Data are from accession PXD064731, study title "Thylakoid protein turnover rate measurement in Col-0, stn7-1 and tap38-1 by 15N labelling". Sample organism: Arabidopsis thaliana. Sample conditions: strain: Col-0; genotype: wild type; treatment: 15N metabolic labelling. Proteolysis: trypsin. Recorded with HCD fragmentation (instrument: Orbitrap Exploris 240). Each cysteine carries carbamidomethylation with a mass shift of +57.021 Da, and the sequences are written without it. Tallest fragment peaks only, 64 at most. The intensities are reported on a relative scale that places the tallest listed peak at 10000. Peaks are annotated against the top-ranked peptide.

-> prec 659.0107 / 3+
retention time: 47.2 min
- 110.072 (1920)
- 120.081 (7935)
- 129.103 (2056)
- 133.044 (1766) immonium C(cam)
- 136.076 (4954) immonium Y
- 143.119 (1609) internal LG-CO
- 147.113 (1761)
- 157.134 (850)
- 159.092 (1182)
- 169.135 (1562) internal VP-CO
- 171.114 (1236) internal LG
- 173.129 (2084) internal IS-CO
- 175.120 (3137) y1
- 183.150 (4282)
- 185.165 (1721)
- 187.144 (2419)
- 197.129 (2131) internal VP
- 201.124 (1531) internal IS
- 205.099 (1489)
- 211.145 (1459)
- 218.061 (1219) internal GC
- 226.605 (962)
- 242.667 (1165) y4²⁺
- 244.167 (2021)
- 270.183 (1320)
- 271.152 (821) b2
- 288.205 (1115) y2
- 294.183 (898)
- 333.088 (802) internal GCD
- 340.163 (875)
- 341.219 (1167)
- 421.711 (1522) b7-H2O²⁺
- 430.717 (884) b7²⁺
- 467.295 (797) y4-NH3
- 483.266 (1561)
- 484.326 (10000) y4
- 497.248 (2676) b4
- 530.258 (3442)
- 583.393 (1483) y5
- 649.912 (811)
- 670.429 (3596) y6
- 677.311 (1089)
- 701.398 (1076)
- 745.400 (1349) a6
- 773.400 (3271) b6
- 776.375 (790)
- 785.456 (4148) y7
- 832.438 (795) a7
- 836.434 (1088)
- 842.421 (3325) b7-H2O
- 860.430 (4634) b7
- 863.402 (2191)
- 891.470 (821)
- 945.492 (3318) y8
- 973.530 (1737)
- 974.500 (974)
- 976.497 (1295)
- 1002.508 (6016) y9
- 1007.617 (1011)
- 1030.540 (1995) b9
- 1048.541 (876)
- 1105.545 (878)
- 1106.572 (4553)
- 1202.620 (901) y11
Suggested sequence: RNPEYISLGCDSVPVLR
Match confidence: confident
Formula: C85H139N25O27S; Monoisotopic mass: 1973.9993 Da; Precursor mass error: +5.6 ppm; Matched intensity: 56%; Cleavages seen: 12 of 16; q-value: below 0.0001; Neutral mass: 1974.010 Da